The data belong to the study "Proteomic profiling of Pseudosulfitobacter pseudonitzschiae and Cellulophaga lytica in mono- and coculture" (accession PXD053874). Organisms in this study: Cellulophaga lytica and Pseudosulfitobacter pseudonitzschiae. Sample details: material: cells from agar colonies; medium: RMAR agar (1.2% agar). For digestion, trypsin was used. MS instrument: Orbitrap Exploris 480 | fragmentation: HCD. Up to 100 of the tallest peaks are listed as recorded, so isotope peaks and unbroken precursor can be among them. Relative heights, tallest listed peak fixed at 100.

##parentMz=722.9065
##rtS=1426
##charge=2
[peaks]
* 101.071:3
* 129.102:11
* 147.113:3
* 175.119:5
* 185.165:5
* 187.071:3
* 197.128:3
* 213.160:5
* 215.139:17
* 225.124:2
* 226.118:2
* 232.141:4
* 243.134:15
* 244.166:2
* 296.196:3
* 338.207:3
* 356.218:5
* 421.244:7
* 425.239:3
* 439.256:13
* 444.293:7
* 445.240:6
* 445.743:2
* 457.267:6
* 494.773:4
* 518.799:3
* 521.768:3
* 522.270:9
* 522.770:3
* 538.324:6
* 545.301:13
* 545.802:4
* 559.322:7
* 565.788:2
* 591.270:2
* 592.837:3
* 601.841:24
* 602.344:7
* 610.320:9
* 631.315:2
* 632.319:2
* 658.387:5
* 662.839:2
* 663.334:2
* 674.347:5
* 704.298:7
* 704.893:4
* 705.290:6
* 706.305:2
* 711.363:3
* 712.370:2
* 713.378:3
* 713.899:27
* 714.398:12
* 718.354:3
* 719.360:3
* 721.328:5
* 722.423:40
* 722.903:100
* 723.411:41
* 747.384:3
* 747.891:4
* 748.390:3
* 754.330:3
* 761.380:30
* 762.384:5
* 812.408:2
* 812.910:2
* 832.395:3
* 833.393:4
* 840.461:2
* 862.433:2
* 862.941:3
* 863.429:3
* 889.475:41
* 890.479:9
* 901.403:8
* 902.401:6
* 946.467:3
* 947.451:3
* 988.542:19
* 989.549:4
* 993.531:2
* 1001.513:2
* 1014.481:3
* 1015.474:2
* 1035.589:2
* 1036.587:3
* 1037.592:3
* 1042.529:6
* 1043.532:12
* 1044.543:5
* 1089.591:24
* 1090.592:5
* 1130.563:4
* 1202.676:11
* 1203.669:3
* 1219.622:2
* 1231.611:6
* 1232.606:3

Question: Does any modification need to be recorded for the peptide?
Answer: No modifications to list.

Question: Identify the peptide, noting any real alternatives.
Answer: EILTVKSDDVIGR
Certainty: 0.99

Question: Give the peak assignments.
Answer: parent++ 722.90, y8+ 889.48, parent++ M+1 723.41, y7+ 761.38, parent-H2O++ 713.90, y10+ 1089.59, y11++ 601.84, y9+ 988.54, a2+ 215.14, b2+ 243.13, y10++ 545.30, b4-H2O+ 439.26, parent-H2O++ M+1 714.40, y11+ 1202.68, y8+ M+1 890.48, y11++ M+1 602.34, y4+ 444.29, y5+ 559.32, b4+ 457.27, y8++ 445.24, b5-H2O+ 538.32, int. VI-CO 185.17, int. VI 213.16, y10+ M+1 1090.59, y6+ 674.35, y12++ 658.39, b3+ 356.22, y7+ M+1 762.38, y1+ 175.12, y9+ M+1 989.55, y9++ 494.77, y2+ 232.14, y10++ M+1 545.80, b3-H2O+ 338.21, y11-H2O++ 592.84, y11+ M+1 1203.67, b9+ 1001.51, b2-H2O+ 225.12, y8++ M+1 445.74

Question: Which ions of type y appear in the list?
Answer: y1, y2, y4, y5, y6, y7, y8, y9, y10, y11 and y12.

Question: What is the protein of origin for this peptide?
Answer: DNA-directed RNA polymerase subunit beta (rpoB, F0RA30, Cellulophaga lytica), residues 1217 to 1229.

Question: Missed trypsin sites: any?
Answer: 1 in total, after K6.